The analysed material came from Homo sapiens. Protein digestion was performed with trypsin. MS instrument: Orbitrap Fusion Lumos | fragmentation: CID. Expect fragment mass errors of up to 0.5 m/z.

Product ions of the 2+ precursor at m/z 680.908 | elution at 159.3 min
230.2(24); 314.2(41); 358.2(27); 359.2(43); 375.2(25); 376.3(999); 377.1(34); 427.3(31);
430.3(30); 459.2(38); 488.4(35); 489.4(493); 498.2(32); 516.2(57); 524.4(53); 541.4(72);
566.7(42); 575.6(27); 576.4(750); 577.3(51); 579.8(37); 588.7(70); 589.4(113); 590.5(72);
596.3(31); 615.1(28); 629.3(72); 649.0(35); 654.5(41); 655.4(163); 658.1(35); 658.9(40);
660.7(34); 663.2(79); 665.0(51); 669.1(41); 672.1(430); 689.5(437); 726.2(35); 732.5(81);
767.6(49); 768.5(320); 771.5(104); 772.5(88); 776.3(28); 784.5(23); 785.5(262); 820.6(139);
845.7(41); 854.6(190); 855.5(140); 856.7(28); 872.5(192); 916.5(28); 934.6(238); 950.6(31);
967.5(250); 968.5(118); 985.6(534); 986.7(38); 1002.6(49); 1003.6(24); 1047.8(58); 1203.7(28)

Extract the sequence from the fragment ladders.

With a charge of 2+, the precursor at m/z 680.908 amounts to 1359.801 Da as a neutral molecule.

y ions read from the C-terminal end; the starting point is water plus a proton (19.018):
y1 376.3: +357.3 = K(+229.16)
y2 489.4: +113.1 = L/I
y3 576.4: +87.0 = S
y4 689.5: +113.1 = L/I
y5 820.6: +131.1 = M
y6 934.6: +114.0 = N
y7 1047.8: +113.2 = L/I
From the final y ion to the whole peptide (MH+): 313.0 = residues not identified by this step

b ions, from the N-terminus, starting at a proton (1.007):
b ion 314.2: +313.2 = residues not identified by this step
b ion 427.3: +113.1 = L/I
b ion 541.4: +114.1 = N
b ion 785.5: +244.1 = tentatively D + E, or F + P, or L/I + M, or M(+15.99) + P, order unknown
b ion 872.5: +87.0 = S
b ion 985.6: +113.1 = L/I
Delta (MH+ - H2O - last b): 357.2 = K(+229.16)

Combined: (313.2 Da)LNMLSLK(tmt). These steps give only the mass of each gap. Read L as L or I.

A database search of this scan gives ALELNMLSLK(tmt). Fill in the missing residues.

313.2: ALE, 313.164 by calculation
Peptide mass: 1359.800 Da (calculated).

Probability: 99%
Ions assigned: y1 at 376.3 | y2 at 489.4 | y3 at 576.4 | y4 at 689.5 | y5 at 820.6 | y6 at 934.6 | y7 at 1047.8 | b3 at 314.2 | b4 at 427.3 | b5 at 541.4 | b7 at 785.5 | b8 at 872.5 | b9 at 985.6 | y1-NH3 at 359.2 | b6-H2O at 654.5 | b6-NH3 at 655.4 | b7-H2O at 767.6 | b7-NH3 at 768.5 | b8-H2O at 854.6 | b9-H2O at 967.5 | prec-H2O 2+ at 672.1 | y1 isotope at 377.1 | y3 isotope at 577.3 | b9 isotope at 986.7